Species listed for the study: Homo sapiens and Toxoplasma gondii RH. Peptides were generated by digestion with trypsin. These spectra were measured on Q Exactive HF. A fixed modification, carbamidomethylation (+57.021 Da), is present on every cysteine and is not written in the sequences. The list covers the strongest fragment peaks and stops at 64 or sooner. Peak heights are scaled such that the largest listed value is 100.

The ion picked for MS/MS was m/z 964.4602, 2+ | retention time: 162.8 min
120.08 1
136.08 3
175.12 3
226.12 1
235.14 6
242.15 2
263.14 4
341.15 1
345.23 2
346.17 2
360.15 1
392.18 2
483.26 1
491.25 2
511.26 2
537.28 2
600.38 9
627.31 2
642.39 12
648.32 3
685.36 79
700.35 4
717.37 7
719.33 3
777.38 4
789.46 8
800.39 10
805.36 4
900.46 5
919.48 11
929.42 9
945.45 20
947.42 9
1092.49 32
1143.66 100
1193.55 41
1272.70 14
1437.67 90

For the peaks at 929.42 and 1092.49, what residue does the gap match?
The peaks are 163.07 apart, matching tyrosine (Y) with residue mass 163.06.

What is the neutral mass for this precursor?
The expression (m/z − 1.00728) × 2 evaluates to 1926.906 Da.

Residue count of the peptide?
16 amino acid residues.

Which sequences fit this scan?
VYIDPFTYEDPNEAVR (secure)

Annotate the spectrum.
120.08 -> Imm-F, 136.08 -> Imm-Y, 175.12 -> y1, 235.14 -> a2, 263.14 -> b2, 345.23 -> y3, 346.17 -> PFT internal, 360.15 -> DPF internal, 392.18 -> YID internal, 491.25 -> b4, 685.36 -> y6, 719.33 -> y12^2, 800.39 -> y7, 929.42 -> y8, 1092.49 -> y9, 1193.55 -> y10, 1437.67 -> y12

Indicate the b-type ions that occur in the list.
b2 and b4.

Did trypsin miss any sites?
None.

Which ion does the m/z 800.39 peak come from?
You are looking at y7 at m/z 800.39, which corresponds to the last 7 residues (DPNEAVR), charge 1+.

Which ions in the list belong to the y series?
y1, y3, y6, y7, y8, y9, y10 and y12.